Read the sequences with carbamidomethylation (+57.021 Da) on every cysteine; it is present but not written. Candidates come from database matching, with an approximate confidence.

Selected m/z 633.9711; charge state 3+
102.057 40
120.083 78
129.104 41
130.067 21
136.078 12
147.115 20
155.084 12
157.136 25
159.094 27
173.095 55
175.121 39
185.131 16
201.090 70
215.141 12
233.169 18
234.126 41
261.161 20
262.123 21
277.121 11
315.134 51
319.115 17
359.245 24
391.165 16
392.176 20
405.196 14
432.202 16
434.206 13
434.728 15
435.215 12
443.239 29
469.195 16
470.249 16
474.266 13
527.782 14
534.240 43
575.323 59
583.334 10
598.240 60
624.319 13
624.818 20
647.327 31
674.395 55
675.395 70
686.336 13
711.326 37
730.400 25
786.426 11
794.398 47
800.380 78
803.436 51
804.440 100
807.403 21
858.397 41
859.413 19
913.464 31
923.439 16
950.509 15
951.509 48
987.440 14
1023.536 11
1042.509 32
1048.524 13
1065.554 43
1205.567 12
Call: LTNHGYNIEFIEM(ox)M(ox)R
Estimated probability: 99%
Other contenders: none found
Theoretical neutral mass: 1898.8655 Da
Bonds covered: 9 of 14
Neutral mass: 1898.891 Da
Peak assignments:
102.057  immonium E
120.083  immonium F
136.078  immonium Y
175.121  y1
215.141  b2
392.176  b7-NH3++
405.196  y3-CH4SO
469.195  y3
534.240  y4-CH4SO
598.240  y4
647.327  y5-CH4SO
686.336  b6
711.326  y5
794.398  y6-CH4SO
800.380  b7
858.397  y6
913.464  b8
923.439  y7-CH4SO
987.440  y7
1042.509  b9
Probable co-eluting peptide: AENFEVTDAIR, 2+, precursor 632.82. Ions: b2 201.090, b3 315.134, y3 359.245, y5 575.323, y6 674.395, y7 803.436, y8 950.509

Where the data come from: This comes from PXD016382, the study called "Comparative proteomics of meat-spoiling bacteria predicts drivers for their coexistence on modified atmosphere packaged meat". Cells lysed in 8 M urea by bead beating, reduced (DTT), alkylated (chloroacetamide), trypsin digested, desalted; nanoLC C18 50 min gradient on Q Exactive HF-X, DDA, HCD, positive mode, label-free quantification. Sample conditions: material: bacterial cells; medium: meat simulation medium; time: exponential growth phase. Proteolysis: trypsin. The mass spectrometer used was Q Exactive HF-X, with HCD as the fragmentation method.